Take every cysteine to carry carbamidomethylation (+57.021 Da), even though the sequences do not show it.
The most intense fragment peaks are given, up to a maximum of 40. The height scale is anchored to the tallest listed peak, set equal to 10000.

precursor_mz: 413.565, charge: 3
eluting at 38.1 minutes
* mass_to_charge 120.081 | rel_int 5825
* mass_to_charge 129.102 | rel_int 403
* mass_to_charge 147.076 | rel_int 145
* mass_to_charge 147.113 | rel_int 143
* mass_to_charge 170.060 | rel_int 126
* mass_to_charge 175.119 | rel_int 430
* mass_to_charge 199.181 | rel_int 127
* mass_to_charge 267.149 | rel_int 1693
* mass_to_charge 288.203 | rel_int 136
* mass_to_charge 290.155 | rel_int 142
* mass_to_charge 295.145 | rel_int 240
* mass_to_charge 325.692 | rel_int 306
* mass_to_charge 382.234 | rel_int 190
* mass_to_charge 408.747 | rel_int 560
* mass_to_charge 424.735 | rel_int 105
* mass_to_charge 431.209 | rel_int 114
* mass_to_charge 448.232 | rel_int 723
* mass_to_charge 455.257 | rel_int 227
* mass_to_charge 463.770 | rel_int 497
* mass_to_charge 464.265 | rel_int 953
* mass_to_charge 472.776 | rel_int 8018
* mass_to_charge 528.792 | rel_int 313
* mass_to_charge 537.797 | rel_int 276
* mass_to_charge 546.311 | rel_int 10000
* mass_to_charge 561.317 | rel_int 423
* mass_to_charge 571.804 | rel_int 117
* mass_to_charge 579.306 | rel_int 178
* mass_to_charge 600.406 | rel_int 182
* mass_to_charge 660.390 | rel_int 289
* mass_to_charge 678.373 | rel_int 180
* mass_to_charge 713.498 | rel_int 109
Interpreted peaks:
175.12,y1
288.20,y2
448.23,y3
561.32,y4
660.39,y5
408.75,y6++
472.78,y7++
546.31,y8++
295.15,b2
579.31,b4
290.16,b4++
678.37,b5
431.21,y3-NH3
464.27,y7-NH3++
537.80,y8-NH3++
267.15,a2
120.08,imm. F
Hits:
* FFQRVLCLR: 0.99
PTMs: only the fixed ones
Elemental formula: C57H91N17O12S
Calculated monoisotopic mass: 1237.6754 Da
Observed mass: 1237.673 Da
Stretches of unproven order: none

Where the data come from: Sample conditions: run type: standard. The data were collected using HCD fragmentation. Sample: chemically synthesised peptides.